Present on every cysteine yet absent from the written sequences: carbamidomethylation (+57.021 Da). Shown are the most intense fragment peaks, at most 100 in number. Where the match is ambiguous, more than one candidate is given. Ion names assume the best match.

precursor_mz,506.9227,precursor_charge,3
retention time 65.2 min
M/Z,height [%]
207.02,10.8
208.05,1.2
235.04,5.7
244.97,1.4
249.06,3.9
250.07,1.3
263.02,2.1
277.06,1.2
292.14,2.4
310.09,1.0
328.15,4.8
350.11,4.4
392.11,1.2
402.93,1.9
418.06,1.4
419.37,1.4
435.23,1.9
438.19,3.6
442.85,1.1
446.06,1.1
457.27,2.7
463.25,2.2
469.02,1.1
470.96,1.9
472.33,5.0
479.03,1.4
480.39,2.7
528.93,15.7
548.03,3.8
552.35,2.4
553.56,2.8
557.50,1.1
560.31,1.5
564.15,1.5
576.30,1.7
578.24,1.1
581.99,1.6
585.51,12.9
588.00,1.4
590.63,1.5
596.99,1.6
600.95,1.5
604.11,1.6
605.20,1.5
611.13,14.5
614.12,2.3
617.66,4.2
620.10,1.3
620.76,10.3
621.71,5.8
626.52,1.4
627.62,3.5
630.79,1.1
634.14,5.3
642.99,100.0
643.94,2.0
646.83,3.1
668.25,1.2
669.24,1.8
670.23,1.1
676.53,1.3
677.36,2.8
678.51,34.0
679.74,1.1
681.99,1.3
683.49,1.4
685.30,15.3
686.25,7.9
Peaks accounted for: a2 = 207.02, b2 = 235.04, y2-18 = 292.14, b3 = 350.11, y3 = 438.19, y7^2 = 472.33, y8^2 = 528.93, y9^2 = 585.51, y10^2 = 642.99, y11^2 = 678.51
Peptide matches:
1. YADILM(ox)QTEKKY - near certain
Modified residues: oxidation on M6 | Theoretical neutral mass: 1517.7436 Da | Mass error: +1.8 ppm | Explained intensity: 56% | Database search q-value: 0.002 | From protein: Small ribosomal subunit protein uS5 (rps2, O74892) | Location: 242-253 | Measured neutral mass: 1517.746 Da | Order not fixed by the main ion series: M6-E9, K10-Y12

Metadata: Sample species: Schizosaccharomyces pombe OY26. Cells lysed in RIPA with protease inhibitors, short in-gel run on 4-12% Bis-Tris gel, reduction/alkylation, in-gel digestion (AspN or GluC, 16 h), C18 StageTip desalting; nanoLC C18 110 min gradient, Orbitrap Elite, top-20 CID in ion trap. Experimental condition: strain: oy26; material: whole cell lysate; extract: in-gel digest with GluC. Proteolysis was carried out with Glu-C. Tandem mass spectra were obtained on LTQ Orbitrap Elite by means of CID fragmentation. The fragment scans are low resolution (about ±0.5 m/z).